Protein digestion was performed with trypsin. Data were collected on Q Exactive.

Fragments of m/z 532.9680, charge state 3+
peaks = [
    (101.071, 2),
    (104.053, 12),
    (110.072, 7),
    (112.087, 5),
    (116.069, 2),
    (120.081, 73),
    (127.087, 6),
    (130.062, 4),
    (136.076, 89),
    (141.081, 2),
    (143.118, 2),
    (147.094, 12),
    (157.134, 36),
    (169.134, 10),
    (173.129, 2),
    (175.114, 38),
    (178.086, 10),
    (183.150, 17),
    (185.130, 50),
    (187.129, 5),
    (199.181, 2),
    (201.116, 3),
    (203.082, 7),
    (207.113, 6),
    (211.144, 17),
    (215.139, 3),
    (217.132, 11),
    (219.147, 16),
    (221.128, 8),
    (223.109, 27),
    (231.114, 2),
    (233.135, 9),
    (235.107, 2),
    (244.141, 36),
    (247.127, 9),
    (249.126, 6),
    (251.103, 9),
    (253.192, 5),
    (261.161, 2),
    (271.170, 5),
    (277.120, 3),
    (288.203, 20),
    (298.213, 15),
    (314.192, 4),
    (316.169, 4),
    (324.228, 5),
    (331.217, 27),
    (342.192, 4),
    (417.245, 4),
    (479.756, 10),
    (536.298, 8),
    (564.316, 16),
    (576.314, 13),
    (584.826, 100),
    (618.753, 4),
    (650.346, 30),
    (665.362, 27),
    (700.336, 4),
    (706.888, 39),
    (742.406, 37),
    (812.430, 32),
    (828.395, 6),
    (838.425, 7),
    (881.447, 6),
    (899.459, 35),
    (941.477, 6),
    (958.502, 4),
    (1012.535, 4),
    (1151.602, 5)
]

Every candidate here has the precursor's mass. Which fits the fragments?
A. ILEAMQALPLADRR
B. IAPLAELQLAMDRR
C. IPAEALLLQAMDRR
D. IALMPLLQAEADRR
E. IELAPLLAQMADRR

IALMPLLQAEADRR, labeled D. The b and y ion matches total 2 for A, 4 for B, 3 for C, 10 for D and 2 for E.

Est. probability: 0.99
Explained peaks: [(101.071, "Q immonium"), (104.053, "M immonium"), (112.087, "R-NH3 immonium"), (157.134, "a2"), (185.130, "b2"), (298.213, "b3"), (314.192, "y2-NH3"), (316.169, "internal-ALM"), (324.228, "internal-PLL"), (331.217, "y2"), (479.756, "y8++"), (536.298, "y9++"), (576.314, "y10-NH3++"), (584.826, "y10++"), (650.346, "y11++"), (700.336, "y6-NH3"), (706.888, "y12++"), (742.406, "y13++"), (828.395, "y7-NH3"), (941.477, "y8-NH3"), (958.502, "y8")]